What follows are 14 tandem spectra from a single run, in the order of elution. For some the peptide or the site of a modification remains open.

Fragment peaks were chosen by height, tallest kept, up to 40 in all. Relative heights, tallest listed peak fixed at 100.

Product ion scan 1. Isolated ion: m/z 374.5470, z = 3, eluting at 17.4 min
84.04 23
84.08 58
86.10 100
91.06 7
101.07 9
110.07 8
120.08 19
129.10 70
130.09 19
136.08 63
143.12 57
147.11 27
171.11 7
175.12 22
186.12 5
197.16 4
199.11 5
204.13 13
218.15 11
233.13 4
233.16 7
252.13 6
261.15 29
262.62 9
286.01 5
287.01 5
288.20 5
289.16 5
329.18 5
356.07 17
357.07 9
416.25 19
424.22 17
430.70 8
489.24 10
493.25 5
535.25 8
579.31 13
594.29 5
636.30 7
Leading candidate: IKLASGQYGGK (90%)
Modified residues: none
Calculated mass: 1120.6241 Da
Backbone bonds with an ion: 4 of 10
Neutral mass: 1120.619 Da
Peak annotations:
84.04 23 Q-17 immonium
84.08 58 K-17 immonium
86.10 100 L/I immonium
91.06 7 n/a
101.07 9 Q immonium
110.07 8 n/a
120.08 19 n/a
129.10 70 y1-18
130.09 19 y1-17
136.08 63 Y immonium
143.12 57 n/a
147.11 27 y1
171.11 7 n/a
175.12 22 n/a
186.12 5 y2-18
197.16 4 n/a
199.11 5 n/a
204.13 13 y2
218.15 11 n/a
233.13 4 n/a
233.16 7 n/a
252.13 6 n/a
261.15 29 y3
262.62 9 n/a
286.01 5 n/a
287.01 5 n/a
288.20 5 n/a
289.16 5 n/a
329.18 5 int. LASG
356.07 17 n/a
357.07 9 n/a
416.25 19 n/a
424.22 17 y4
430.70 8 n/a
489.24 10 n/a
493.25 5 n/a
535.25 8 y5-17
579.31 13 n/a
594.29 5 n/a
636.30 7 n/a

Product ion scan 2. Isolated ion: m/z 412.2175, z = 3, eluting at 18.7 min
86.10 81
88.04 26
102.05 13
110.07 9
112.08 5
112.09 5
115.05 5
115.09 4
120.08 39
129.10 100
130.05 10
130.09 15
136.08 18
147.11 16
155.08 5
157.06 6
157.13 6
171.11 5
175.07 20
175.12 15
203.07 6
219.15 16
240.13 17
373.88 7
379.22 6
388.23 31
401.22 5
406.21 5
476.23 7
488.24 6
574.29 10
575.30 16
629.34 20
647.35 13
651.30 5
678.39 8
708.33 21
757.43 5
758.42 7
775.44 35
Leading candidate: DSEKPFRLDK (90%)
Modified residues: none
Calculated mass: 1233.6354 Da
Backbone bonds with an ion: 5 of 9
Neutral mass: 1233.631 Da
Peak annotations:
86.10 81 L/I immonium
88.04 26 a1
102.05 13 E immonium
110.07 9 n/a
112.08 5 n/a
112.09 5 R-17 immonium
115.05 5 n/a
115.09 4 n/a
120.08 39 F immonium
129.10 100 y1-18
130.05 10 n/a
130.09 15 y1-17
136.08 18 n/a
147.11 16 y1
155.08 5 n/a
157.06 6 n/a
157.13 6 n/a
171.11 5 n/a
175.07 20 a2
175.12 15 n/a
203.07 6 b2
219.15 16 n/a
240.13 17 n/a
373.88 7 y9^3+
379.22 6 y6-18^2+
388.23 31 y6^2+
401.22 5 n/a
406.21 5 precursor-18^3+
476.23 7 n/a
488.24 6 n/a
574.29 10 n/a
575.30 16 n/a
629.34 20 int. PFRLD
647.35 13 n/a
651.30 5 n/a
678.39 8 y5
708.33 21 n/a
757.43 5 y6-18
758.42 7 y6-17
775.44 35 y6

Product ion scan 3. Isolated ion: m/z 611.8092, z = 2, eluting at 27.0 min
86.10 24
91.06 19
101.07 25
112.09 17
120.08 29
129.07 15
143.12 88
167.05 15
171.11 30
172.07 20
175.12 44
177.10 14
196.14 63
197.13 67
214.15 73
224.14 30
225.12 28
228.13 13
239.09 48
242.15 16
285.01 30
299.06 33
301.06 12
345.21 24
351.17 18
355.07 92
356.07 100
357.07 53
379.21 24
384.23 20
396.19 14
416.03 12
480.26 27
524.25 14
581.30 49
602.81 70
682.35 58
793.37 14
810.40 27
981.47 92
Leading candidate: QLGNQTTTGFR (99%)
Modified residues: none
Calculated mass: 1221.6102 Da
Backbone bonds with an ion: 7 of 10
Neutral mass: 1221.604 Da
Peak annotations:
86.10 24 L/I immonium
91.06 19 n/a
101.07 25 a1
112.09 17 R-17 immonium
120.08 29 F immonium
129.07 15 n/a
143.12 88 int. LG-28
167.05 15 n/a
171.11 30 int. LG
172.07 20 int. GN
175.12 44 y1
177.10 14 n/a
196.14 63 n/a
197.13 67 n/a
214.15 73 a2
224.14 30 b2-18
225.12 28 b2-17
228.13 13 n/a
239.09 48 n/a
242.15 16 b2
285.01 30 n/a
299.06 33 n/a
301.06 12 n/a
345.21 24 n/a
351.17 18 n/a
355.07 92 n/a
356.07 100 n/a
357.07 53 n/a
379.21 24 y3
384.23 20 n/a
396.19 14 b4-17
416.03 12 n/a
480.26 27 y4
524.25 14 b5-17
581.30 49 y5
602.81 70 precursor-18^2+
682.35 58 y6
793.37 14 y7-17
810.40 27 y7
981.47 92 y9

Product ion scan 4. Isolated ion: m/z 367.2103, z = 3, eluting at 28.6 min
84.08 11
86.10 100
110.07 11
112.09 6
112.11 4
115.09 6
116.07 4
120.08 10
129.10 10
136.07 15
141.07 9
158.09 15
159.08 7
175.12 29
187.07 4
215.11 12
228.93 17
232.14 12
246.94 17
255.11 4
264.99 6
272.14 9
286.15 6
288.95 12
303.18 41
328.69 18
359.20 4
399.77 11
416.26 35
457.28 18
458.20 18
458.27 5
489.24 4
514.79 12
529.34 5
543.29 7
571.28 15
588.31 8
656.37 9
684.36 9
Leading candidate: ADDRLIIAGR (99%)
Modified residues: none
Calculated mass: 1098.6146 Da
Backbone bonds with an ion: 9 of 9
Neutral mass: 1098.609 Da
Peak annotations:
84.08 11 n/a
86.10 100 L/I immonium
110.07 11 n/a
112.09 6 R-17 immonium
112.11 4 n/a
115.09 6 n/a
116.07 4 n/a
120.08 10 n/a
129.10 10 n/a
136.07 15 n/a
141.07 9 n/a
158.09 15 y1-17
159.08 7 a2
175.12 29 y1
187.07 4 b2
215.11 12 y2-17
228.93 17 n/a
232.14 12 y2
246.94 17 n/a
255.11 4 n/a
264.99 6 n/a
272.14 9 n/a
286.15 6 n/a
288.95 12 n/a
303.18 41 y3
328.69 18 n/a
359.20 4 n/a
399.77 11 y7^2+
416.26 35 y4
457.28 18 y8^2+
458.20 18 b4
458.27 5 n/a
489.24 4 n/a
514.79 12 y9^2+
529.34 5 y5
543.29 7 a5
571.28 15 b5
588.31 8 n/a
656.37 9 a6
684.36 9 b6

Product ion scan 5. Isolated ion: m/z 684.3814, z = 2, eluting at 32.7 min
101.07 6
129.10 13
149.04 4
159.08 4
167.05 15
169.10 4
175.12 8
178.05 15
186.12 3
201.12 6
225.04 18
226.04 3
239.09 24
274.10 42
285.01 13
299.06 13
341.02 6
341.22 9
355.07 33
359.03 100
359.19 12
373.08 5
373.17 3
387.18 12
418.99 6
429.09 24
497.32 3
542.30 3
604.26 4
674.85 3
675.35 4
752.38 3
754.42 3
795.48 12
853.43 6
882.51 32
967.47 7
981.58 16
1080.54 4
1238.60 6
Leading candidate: TGDIVSGQIRPPK (99%)
Modified residues: none
Calculated mass: 1366.7569 Da
Backbone bonds with an ion: 7 of 12
Neutral mass: 1366.748 Da
Peak annotations:
101.07 6 Q immonium
129.10 13 y1-18
149.04 4 n/a
159.08 4 b2
167.05 15 n/a
169.10 4 n/a
175.12 8 n/a
178.05 15 n/a
186.12 3 n/a
201.12 6 n/a
225.04 18 n/a
226.04 3 n/a
239.09 24 n/a
274.10 42 b3
285.01 13 n/a
299.06 13 n/a
341.02 6 n/a
341.22 9 y3
355.07 33 n/a
359.03 100 n/a
359.19 12 a4
373.08 5 n/a
373.17 3 n/a
387.18 12 b4
418.99 6 n/a
429.09 24 n/a
497.32 3 y4
542.30 3 n/a
604.26 4 n/a
674.85 3 n/a
675.35 4 n/a
752.38 3 n/a
754.42 3 n/a
795.48 12 y7
853.43 6 b9-18
882.51 32 y8
967.47 7 n/a
981.58 16 y9
1080.54 4 n/a
1238.60 6 n/a

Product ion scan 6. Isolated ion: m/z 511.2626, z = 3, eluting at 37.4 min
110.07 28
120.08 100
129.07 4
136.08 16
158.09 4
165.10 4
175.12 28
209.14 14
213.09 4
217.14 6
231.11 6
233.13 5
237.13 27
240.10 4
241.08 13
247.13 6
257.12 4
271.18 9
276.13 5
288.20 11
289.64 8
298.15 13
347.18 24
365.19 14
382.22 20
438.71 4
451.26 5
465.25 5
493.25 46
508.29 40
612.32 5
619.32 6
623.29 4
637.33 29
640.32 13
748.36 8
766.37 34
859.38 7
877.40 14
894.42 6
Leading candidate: MILGEESPDKGSIR (60%)
Neutral mass: 1530.766 Da
Peak annotations:
110.07 28 n/a
120.08 100 n/a
129.07 4 n/a
136.08 16 n/a
158.09 4 y1-17
165.10 4 n/a
175.12 28 y1
209.14 14 n/a
213.09 4 n/a
217.14 6 a2
231.11 6 n/a
233.13 5 n/a
237.13 27 n/a
240.10 4 n/a
241.08 13 n/a
247.13 6 n/a
257.12 4 n/a
271.18 9 y2-17
276.13 5 n/a
288.20 11 y2
289.64 8 n/a
298.15 13 n/a
347.18 24 n/a
365.19 14 n/a
382.22 20 n/a
438.71 4 n/a
451.26 5 n/a
465.25 5 n/a
493.25 46 n/a
508.29 40 n/a
612.32 5 n/a
619.32 6 n/a
623.29 4 n/a
637.33 29 n/a
640.32 13 n/a
748.36 8 n/a
766.37 34 n/a
859.38 7 n/a
877.40 14 n/a
894.42 6 n/a
Likely also present: HVQQFQEEGYLR (3+, m/z 511.92): b2 237.13, b3 365.19, b4 493.25, y4 508.29, y5 637.33, b5 640.32, y6 766.37

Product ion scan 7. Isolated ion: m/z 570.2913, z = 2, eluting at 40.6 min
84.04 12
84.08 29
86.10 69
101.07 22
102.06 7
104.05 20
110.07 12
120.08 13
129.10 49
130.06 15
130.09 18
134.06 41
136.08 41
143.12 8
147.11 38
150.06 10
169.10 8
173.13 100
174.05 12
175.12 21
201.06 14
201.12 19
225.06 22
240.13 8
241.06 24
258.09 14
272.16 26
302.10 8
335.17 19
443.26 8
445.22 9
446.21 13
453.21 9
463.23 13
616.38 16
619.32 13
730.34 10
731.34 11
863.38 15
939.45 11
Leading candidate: TVYNC(cam)LIEK (90%)
Modified residues: carbamidomethylation on C5
Calculated mass: 1138.5692 Da
Backbone bonds with an ion: 2 of 8
Neutral mass: 1138.568 Da
Peak annotations:
84.04 12 E-18 immonium
84.08 29 K-17 immonium
86.10 69 L/I immonium
101.07 22 n/a
102.06 7 E immonium
104.05 20 n/a
110.07 12 n/a
120.08 13 n/a
129.10 49 y1-18
130.06 15 n/a
130.09 18 y1-17
134.06 41 n/a
136.08 41 Y immonium
143.12 8 n/a
147.11 38 y1
150.06 10 n/a
169.10 8 n/a
173.13 100 a2
174.05 12 n/a
175.12 21 n/a
201.06 14 n/a
201.12 19 b2
225.06 22 n/a
240.13 8 n/a
241.06 24 n/a
258.09 14 n/a
272.16 26 n/a
302.10 8 n/a
335.17 19 n/a
443.26 8 n/a
445.22 9 n/a
446.21 13 n/a
453.21 9 n/a
463.23 13 n/a
616.38 16 n/a
619.32 13 n/a
730.34 10 n/a
731.34 11 n/a
863.38 15 n/a
939.45 11 y7

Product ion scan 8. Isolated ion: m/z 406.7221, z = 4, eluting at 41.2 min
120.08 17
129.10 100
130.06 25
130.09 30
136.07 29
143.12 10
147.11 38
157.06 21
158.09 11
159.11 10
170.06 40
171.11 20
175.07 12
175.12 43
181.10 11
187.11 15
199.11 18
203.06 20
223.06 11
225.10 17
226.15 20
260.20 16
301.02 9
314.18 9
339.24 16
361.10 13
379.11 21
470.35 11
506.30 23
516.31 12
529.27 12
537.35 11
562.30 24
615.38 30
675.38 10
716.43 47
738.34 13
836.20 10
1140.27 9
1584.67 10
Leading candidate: KANAEISHEAAELLK (60%)
Neutral mass: 1622.859 Da
Peak annotations:
120.08 17 n/a
129.10 100 y1-18
130.06 25 n/a
130.09 30 y1-17
136.07 29 n/a
143.12 10 n/a
147.11 38 y1
157.06 21 n/a
158.09 11 n/a
159.11 10 n/a
170.06 40 n/a
171.11 20 n/a
175.07 12 n/a
175.12 43 n/a
181.10 11 n/a
187.11 15 n/a
199.11 18 n/a
203.06 20 n/a
223.06 11 n/a
225.10 17 n/a
226.15 20 n/a
260.20 16 y2
301.02 9 n/a
314.18 9 b3
339.24 16 n/a
361.10 13 n/a
379.11 21 n/a
470.35 11 n/a
506.30 23 n/a
516.31 12 n/a
529.27 12 n/a
537.35 11 n/a
562.30 24 n/a
615.38 30 n/a
675.38 10 n/a
716.43 47 n/a
738.34 13 n/a
836.20 10 n/a
1140.27 9 n/a
1584.67 10 n/a

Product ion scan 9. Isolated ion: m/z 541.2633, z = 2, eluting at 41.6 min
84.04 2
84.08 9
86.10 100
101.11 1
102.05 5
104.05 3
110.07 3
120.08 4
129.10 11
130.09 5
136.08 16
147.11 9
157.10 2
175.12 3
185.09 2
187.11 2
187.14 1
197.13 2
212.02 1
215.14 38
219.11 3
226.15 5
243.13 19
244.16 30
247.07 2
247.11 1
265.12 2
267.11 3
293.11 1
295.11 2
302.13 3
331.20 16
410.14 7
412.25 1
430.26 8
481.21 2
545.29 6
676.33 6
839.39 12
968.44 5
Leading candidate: IEYMDVSPK (99%)
Modified residues: none
Calculated mass: 1080.5161 Da
Backbone bonds with an ion: 8 of 8
Neutral mass: 1080.512 Da
Peak annotations:
84.04 2 E-18 immonium
84.08 9 K-17 immonium
86.10 100 L/I immonium
101.11 1 K immonium
102.05 5 E immonium
104.05 3 M immonium
110.07 3 n/a
120.08 4 n/a
129.10 11 y1-18
130.09 5 y1-17
136.08 16 Y immonium
147.11 9 y1
157.10 2 int. SP-28
175.12 3 n/a
185.09 2 int. SP
187.11 2 int. VS
187.14 1 n/a
197.13 2 n/a
212.02 1 n/a
215.14 38 a2
219.11 3 n/a
226.15 5 y2-18
243.13 19 b2
244.16 30 y2
247.07 2 int. MD
247.11 1 n/a
265.12 2 int. EY-28
267.11 3 int. YM-28
293.11 1 int. EY
295.11 2 int. YM
302.13 3 int. DVS
331.20 16 y3
410.14 7 int. YMD
412.25 1 y4-18
430.26 8 y4
481.21 2 n/a
545.29 6 y5
676.33 6 y6
839.39 12 y7
968.44 5 y8

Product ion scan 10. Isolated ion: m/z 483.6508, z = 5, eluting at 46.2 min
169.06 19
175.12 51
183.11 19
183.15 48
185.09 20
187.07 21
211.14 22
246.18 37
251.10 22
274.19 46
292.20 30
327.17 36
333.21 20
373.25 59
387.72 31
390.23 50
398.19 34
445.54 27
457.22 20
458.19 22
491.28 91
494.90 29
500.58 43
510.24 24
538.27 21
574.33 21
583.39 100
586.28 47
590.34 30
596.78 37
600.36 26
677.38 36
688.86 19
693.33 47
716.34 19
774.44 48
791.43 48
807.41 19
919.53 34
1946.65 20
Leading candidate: LNNHDVLHDEKDPLPSVTGSVK (90%)
Modified residues: none
Calculated mass: 2413.2238 Da
Backbone bonds with an ion: 8 of 21
Neutral mass: 2413.218 Da
Peak annotations:
169.06 19 n/a
175.12 51 n/a
183.11 19 n/a
183.15 48 n/a
185.09 20 n/a
187.07 21 n/a
211.14 22 n/a
246.18 37 y2
251.10 22 n/a
274.19 46 n/a
292.20 30 n/a
327.17 36 n/a
333.21 20 y3
373.25 59 n/a
387.72 31 y8^2+
390.23 50 y4
398.19 34 n/a
445.54 27 n/a
457.22 20 n/a
458.19 22 n/a
491.28 91 y5
494.90 29 n/a
500.58 43 n/a
510.24 24 n/a
538.27 21 n/a
574.33 21 n/a
583.39 100 n/a
586.28 47 n/a
590.34 30 y6
596.78 37 n/a
600.36 26 n/a
677.38 36 y7
688.86 19 n/a
693.33 47 b6
716.34 19 n/a
774.44 48 y8
791.43 48 n/a
807.41 19 n/a
919.53 34 n/a
1946.65 20 n/a

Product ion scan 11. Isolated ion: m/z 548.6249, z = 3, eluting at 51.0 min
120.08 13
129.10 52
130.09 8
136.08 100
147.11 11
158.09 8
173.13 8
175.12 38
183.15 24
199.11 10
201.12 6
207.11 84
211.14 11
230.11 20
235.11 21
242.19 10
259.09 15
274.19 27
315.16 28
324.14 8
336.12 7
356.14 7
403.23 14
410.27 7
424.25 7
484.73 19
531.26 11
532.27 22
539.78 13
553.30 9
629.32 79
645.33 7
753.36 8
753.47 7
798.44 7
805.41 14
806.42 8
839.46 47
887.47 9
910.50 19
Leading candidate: AYEELKAPLPEEVR (99%)
Modified residues: none
Calculated mass: 1642.8566 Da
Backbone bonds with an ion: 8 of 13
Neutral mass: 1642.853 Da
Peak annotations:
120.08 13 n/a
129.10 52 n/a
130.09 8 n/a
136.08 100 Y immonium
147.11 11 n/a
158.09 8 y1-17
173.13 8 n/a
175.12 38 y1
183.15 24 int. PL-28
199.11 10 n/a
201.12 6 n/a
207.11 84 a2
211.14 11 int. PL
230.11 20 n/a
235.11 21 b2
242.19 10 int. LK
259.09 15 int. EE
274.19 27 y2
315.16 28 y5^2+
324.14 8 n/a
336.12 7 n/a
356.14 7 int. PEE
403.23 14 y3
410.27 7 int. LKAP
424.25 7 n/a
484.73 19 n/a
531.26 11 n/a
532.27 22 y4
539.78 13 n/a
553.30 9 n/a
629.32 79 y5
645.33 7 n/a
753.36 8 n/a
753.47 7 n/a
798.44 7 n/a
805.41 14 b7
806.42 8 n/a
839.46 47 y7
887.47 9 n/a
910.50 19 y8

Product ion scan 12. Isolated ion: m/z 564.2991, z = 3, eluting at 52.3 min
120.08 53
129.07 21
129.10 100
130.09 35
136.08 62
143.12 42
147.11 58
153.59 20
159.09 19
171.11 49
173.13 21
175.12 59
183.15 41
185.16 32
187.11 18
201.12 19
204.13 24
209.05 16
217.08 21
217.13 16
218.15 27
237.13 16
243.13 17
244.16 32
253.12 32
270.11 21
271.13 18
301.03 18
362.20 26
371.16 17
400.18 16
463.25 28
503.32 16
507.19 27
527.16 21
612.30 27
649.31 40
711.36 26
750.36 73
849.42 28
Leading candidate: VAATDATVLVTGETGTGK (90%)
Modified residues: none
Calculated mass: 1689.8785 Da
Backbone bonds with an ion: 8 of 17
Neutral mass: 1689.875 Da
Peak annotations:
120.08 53 n/a
129.07 21 n/a
129.10 100 y1-18
130.09 35 y1-17
136.08 62 n/a
143.12 42 a2
147.11 58 y1
153.59 20 n/a
159.09 19 n/a
171.11 49 b2
173.13 21 n/a
175.12 59 n/a
183.15 41 n/a
185.16 32 n/a
187.11 18 y2-17
201.12 19 n/a
204.13 24 y2
209.05 16 n/a
217.08 21 n/a
217.13 16 n/a
218.15 27 n/a
237.13 16 n/a
243.13 17 n/a
244.16 32 n/a
253.12 32 n/a
270.11 21 n/a
271.13 18 n/a
301.03 18 n/a
362.20 26 y4
371.16 17 n/a
400.18 16 n/a
463.25 28 y5
503.32 16 n/a
507.19 27 n/a
527.16 21 n/a
612.30 27 b7-18
649.31 40 y7
711.36 26 b8-18
750.36 73 y8
849.42 28 y9

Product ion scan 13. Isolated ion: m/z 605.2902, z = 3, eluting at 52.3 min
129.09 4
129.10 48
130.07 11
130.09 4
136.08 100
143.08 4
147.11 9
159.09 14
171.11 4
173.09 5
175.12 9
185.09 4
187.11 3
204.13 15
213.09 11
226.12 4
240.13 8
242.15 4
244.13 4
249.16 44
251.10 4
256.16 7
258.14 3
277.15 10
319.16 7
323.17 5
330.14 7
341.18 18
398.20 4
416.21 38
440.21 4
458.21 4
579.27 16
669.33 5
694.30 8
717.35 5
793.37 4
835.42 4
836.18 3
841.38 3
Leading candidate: YLAEKETWVDYPDKG (99%)
Modified residues: none
Calculated mass: 1812.8570 Da
Backbone bonds with an ion: 8 of 14
Neutral mass: 1812.849 Da
Peak annotations:
129.09 4 n/a
129.10 48 n/a
130.07 11 n/a
130.09 4 n/a
136.08 100 Y immonium
143.08 4 n/a
147.11 9 n/a
159.09 14 W immonium
171.11 4 n/a
173.09 5 n/a
175.12 9 n/a
185.09 4 int. PD-28
187.11 3 y2-17
204.13 15 y2
213.09 11 int. PD
226.12 4 n/a
240.13 8 int. EK-18
242.15 4 n/a
244.13 4 int. DK
249.16 44 a2
251.10 4 n/a
256.16 7 n/a
258.14 3 int. EK
277.15 10 b2
319.16 7 y3
323.17 5 n/a
330.14 7 n/a
341.18 18 int. PDK
398.20 4 y4-18
416.21 38 y4
440.21 4 n/a
458.21 4 n/a
579.27 16 y5
669.33 5 n/a
694.30 8 y6
717.35 5 n/a
793.37 4 y7
835.42 4 b7
836.18 3 n/a
841.38 3 n/a

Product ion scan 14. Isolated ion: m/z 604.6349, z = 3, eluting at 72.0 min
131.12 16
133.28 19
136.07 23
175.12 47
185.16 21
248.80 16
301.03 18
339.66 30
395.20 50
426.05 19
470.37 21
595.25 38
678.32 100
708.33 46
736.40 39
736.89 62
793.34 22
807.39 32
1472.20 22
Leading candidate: NHEDVLVLVDPADYGR (90%)
Modified residues: none
Calculated mass: 1810.8850 Da
Backbone bonds with an ion: 7 of 15
Neutral mass: 1810.883 Da
Peak annotations:
131.12 16 n/a
133.28 19 n/a
136.07 23 Y immonium
175.12 47 y1
185.16 21 n/a
248.80 16 n/a
301.03 18 n/a
339.66 30 y6^2+
395.20 50 y3
426.05 19 n/a
470.37 21 n/a
595.25 38 b5
678.32 100 y6
708.33 46 b6
736.40 39 n/a
736.89 62 n/a
793.34 22 y7
807.39 32 b7
1472.20 22 n/a

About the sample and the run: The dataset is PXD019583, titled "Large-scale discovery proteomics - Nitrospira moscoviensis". The sample derives from Nitrospira moscoviensis. Experimental condition: run type: fraction series; strain: M-1; genome: NZ_CP011801.1; material: cells; medium: NOB mineral salts medium with nitrite; setting: membrane bioreactor, steady state; extract: soluble protein fraction, high pH reversed-phase fractionated; fraction: high pH fraction 3. The proteins had been digested by trypsin. Acquisition instrument: Q Exactive.